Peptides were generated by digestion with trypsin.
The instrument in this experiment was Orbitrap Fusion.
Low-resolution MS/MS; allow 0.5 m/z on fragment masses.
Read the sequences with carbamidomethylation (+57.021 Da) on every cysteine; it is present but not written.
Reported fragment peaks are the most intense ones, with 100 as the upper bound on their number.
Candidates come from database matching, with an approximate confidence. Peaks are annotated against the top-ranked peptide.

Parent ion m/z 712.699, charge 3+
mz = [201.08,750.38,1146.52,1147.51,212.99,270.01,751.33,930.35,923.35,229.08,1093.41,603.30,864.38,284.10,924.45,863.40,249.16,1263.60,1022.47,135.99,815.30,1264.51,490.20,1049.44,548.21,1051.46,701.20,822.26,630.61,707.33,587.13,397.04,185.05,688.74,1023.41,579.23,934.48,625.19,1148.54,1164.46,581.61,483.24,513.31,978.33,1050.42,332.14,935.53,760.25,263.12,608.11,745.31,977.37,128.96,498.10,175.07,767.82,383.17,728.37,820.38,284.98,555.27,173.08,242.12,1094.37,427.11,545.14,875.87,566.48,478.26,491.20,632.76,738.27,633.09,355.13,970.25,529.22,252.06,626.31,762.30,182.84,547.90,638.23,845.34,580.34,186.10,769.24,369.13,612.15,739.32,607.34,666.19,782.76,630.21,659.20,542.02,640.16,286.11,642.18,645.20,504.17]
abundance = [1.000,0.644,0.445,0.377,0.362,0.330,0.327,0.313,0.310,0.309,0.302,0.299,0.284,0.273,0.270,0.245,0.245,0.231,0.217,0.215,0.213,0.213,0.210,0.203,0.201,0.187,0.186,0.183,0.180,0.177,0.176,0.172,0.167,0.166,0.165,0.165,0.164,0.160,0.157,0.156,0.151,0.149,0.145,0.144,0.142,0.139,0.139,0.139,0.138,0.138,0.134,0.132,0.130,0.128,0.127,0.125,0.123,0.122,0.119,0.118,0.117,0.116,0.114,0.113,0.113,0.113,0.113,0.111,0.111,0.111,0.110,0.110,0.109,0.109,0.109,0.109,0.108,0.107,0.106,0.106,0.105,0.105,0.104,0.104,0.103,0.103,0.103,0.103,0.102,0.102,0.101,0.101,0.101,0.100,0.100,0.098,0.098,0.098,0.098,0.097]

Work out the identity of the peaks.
[(579.23, "y5"), (707.33, "y6"), (822.26, "y7"), (923.35, "y8"), (1022.47, "y9"), (1093.41, "y10"), (1263.60, "y12"), (632.76, "y12²⁺"), (688.74, "y13²⁺"), (762.30, "y14²⁺"), (820.38, "y15²⁺"), (212.99, "b2"), (270.01, "b3"), (383.17, "b4"), (498.10, "b5"), (760.25, "b7"), (930.35, "b9"), (607.34, "b12²⁺"), (252.06, "b3-H2O"), (185.05, "a2"), (355.13, "a4"), (845.34, "a8"), (1023.41, "y9 isotope"), (1094.37, "y10 isotope"), (1264.51, "y12 isotope")]

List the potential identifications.
#1 DPGLDDFLGIAVTDKEGVFK [0.99]

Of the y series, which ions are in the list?
y5, y6, y7, y8, y9, y10, y12, y13, y14 and y15.

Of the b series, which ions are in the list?
b2, b3, b4, b5, b7, b9 and b12.

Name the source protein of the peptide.
Uncharacterized protein (Tery_4957, Q10V53), residues 41 to 60.

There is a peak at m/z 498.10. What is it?
What appears at m/z 498.10 is b5, namely the first 5 residues (DPGLD), charge 1+.